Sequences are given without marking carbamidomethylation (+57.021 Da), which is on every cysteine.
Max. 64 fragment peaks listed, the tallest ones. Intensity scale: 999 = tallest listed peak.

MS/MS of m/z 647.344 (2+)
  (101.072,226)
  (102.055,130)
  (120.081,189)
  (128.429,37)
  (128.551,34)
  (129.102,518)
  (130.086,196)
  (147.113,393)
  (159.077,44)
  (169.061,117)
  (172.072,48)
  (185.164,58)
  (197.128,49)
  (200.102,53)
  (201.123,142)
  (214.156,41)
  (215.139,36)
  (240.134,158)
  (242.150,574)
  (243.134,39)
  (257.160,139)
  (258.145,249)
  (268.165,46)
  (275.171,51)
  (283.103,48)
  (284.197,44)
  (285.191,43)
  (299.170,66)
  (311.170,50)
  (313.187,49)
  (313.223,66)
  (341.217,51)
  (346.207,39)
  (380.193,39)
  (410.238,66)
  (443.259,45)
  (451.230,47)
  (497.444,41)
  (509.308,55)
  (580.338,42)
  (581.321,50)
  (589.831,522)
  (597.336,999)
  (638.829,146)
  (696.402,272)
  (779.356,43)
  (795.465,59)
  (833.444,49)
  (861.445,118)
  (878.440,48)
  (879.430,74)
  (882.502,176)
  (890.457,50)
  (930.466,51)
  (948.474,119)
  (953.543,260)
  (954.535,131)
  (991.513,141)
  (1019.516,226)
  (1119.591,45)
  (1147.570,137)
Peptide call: DIRFDLTSAQK
Match probability: 0.99
Mods: none
Elemental formula: C56H92N16O19
Monoisotopic mass: 1292.6725 Da
Intensity explained: 46%
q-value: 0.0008
Organism: Caulobacter vibrioides
Stretches of unproven order: I2-T7
Assignments: 101.072 = immonium Q, 120.081 = immonium F, 129.102 = y1-H2O, 130.086 = y1-NH3, 147.113 = y1, 201.123 = a2, 257.160 = y2-H2O, 258.145 = y2-NH3, 275.171 = y2, 346.207 = y3, 581.321 = y10-NH3 2+, 589.831 = y10 2+, 638.829 = prec-NH3 2+, 833.444 = a7, 861.445 = b7, 930.466 = b8-H2O, 948.474 = b8, 991.513 = a9, 1019.516 = b9, 1147.570 = b10

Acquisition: The biological source of the sample is Caulobacter vibrioides. The study maps protein interaction partners of the cell-division regulator DipM and its autolysin targets in Caulobacter crescentus by crosslinking co-immunoprecipitation and mass spectrometry. These runs belong to the SdpA-FLAG bait experiment, in which the FLAG-tagged lytic transglycosylase SdpA is compared with an untagged SdpA control strain. Conditions of this sample: strain: NA1000 derivative; material: cells; extract: anti-FLAG co-immunoprecipitation after formaldehyde crosslinking. Cleavage enzyme: trypsin. The instrument was Q Exactive Plus, and the fragmentation method was HCD.